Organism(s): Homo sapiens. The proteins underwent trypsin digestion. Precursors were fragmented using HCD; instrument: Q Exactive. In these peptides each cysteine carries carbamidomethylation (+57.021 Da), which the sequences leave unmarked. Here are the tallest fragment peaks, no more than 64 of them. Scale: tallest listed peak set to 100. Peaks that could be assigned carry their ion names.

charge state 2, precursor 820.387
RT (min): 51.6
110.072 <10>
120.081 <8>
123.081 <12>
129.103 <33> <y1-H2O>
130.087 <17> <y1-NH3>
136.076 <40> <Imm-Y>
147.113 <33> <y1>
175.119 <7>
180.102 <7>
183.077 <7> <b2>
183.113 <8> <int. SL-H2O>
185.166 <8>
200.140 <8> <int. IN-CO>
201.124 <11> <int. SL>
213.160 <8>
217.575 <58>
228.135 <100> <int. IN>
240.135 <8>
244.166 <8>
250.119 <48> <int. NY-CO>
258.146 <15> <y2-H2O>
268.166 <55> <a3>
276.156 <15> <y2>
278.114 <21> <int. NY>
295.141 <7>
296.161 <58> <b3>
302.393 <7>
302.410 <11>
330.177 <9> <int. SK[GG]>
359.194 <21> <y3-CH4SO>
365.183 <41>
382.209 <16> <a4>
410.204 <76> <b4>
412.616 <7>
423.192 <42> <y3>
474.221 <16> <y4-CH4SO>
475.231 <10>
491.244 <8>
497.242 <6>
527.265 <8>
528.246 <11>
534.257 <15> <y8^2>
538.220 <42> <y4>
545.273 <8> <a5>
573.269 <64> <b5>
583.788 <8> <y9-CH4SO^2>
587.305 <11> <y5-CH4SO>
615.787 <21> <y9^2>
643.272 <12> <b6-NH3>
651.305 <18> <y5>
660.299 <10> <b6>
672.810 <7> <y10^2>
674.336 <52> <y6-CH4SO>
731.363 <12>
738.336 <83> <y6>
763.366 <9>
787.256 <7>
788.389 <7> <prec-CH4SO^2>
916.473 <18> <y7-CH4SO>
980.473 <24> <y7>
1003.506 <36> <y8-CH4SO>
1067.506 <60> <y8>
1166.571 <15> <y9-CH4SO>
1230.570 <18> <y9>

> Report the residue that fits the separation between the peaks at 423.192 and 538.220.
gap=115.028; residue=aspartate (D); residue mass=115.027

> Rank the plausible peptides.
[Gln->pyro-Glu]-QAINYSK[GG]SLDM[Oxidation]EK (prob. 0.99)

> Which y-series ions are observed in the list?
y1, y2, y3, y4, y5, y6, y7, y8, y9 and y10.